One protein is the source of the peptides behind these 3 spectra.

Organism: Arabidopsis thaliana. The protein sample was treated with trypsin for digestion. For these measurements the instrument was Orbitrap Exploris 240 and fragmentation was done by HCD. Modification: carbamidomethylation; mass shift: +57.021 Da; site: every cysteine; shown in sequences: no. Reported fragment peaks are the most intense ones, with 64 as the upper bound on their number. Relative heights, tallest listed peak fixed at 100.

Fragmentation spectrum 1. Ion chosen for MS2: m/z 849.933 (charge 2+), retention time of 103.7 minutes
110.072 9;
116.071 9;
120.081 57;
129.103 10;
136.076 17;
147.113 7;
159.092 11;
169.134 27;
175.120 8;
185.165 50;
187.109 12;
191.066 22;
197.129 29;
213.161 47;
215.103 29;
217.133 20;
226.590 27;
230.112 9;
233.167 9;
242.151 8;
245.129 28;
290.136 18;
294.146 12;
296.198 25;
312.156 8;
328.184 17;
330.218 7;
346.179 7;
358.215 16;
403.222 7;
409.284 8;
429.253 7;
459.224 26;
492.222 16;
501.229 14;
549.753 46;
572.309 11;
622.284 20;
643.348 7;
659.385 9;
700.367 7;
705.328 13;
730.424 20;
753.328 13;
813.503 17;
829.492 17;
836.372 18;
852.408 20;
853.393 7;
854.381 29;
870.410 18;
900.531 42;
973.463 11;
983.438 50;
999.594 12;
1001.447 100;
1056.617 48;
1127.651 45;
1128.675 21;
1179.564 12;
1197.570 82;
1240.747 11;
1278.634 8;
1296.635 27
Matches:
- MPTFFETFPVVLVDG, 98%
Matched peaks: 120.081 -> immonium F, 191.066 -> y2, 290.136 -> y3, 296.198 -> int PVV, 346.179 -> int PTF, 403.222 -> y4, 409.284 -> int PVVL, 753.328 -> b6, 836.372 -> b7-18, 854.381 -> b7, 983.438 -> b8-18, 1001.447 -> b8, 1179.564 -> b10-18, 1197.570 -> b10, 1278.634 -> b11-18, 1296.635 -> b11

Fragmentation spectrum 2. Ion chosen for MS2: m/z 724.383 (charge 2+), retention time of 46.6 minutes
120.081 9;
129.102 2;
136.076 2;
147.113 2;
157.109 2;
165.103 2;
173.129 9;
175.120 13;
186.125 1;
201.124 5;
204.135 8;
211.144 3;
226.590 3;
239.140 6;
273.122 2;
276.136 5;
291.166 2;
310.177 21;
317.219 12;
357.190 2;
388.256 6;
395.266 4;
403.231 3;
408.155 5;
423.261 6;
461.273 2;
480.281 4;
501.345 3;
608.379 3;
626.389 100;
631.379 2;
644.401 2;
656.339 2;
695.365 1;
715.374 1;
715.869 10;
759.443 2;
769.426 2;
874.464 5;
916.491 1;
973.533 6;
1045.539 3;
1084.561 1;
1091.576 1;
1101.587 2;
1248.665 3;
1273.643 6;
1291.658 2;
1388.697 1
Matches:
- RAQ[Deamidated]LGEIFELDR, 98%
Matched peaks: 120.081 -> immonium F, 157.109 -> y1-18, 175.120 -> y1, 273.122 -> y2-17, 357.190 -> b3, 403.231 -> y3, 656.339 -> b6, 715.374 -> p-18^2, 715.869 -> p-17^2, 769.426 -> b7, 916.491 -> b8, 1045.539 -> b9, 1091.576 -> y9, 1273.643 -> b11, 1291.658 -> y11

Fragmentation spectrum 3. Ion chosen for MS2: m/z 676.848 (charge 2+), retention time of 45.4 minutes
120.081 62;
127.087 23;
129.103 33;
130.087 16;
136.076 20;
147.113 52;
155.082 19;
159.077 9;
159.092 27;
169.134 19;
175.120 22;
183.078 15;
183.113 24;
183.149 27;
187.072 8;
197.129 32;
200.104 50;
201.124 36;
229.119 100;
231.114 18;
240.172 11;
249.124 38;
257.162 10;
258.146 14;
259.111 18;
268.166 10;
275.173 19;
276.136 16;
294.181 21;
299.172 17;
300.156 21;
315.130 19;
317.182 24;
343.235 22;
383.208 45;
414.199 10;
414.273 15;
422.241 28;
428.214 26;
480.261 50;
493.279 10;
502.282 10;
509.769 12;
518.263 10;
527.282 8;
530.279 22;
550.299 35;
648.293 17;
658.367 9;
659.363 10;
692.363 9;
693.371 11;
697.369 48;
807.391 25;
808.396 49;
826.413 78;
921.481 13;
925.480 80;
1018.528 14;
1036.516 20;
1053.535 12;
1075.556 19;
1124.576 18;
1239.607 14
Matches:
- LDAQVEFGAFQK, 99%
Matched peaks: 120.081 -> immonium F, 129.103 -> y1-18, 130.087 -> y1-17, 147.113 -> y1, 159.077 -> int DA-28, 187.072 -> int DA, 200.104 -> int AQ, 201.124 -> a2, 229.119 -> b2, 257.162 -> y2-18, 258.146 -> y2-17, 275.173 -> y2, 276.136 -> int FQ, 299.172 -> int AQV, 300.156 -> b3, 315.130 -> int DAQ, 414.199 -> int DAQV, 422.241 -> y3, 428.214 -> b4, 493.279 -> y4, 518.263 -> y9-18^2, 527.282 -> b5, 550.299 -> y5, 697.369 -> y6, 808.396 -> y7-18, 826.413 -> y7, 925.480 -> y8, 1036.516 -> y9-17, 1053.535 -> y9, 1124.576 -> y10, 1239.607 -> y11

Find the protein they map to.
Photosystem II CP47 reaction center protein (psbB, P56777).

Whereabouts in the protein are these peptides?
MPTFFETFPVVLVDG (359-373), RAQLGEIFELDR (423-434), LDAQVEFGAFQK (486-497).

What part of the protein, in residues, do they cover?
Coverage = 39/508 residues = 8%.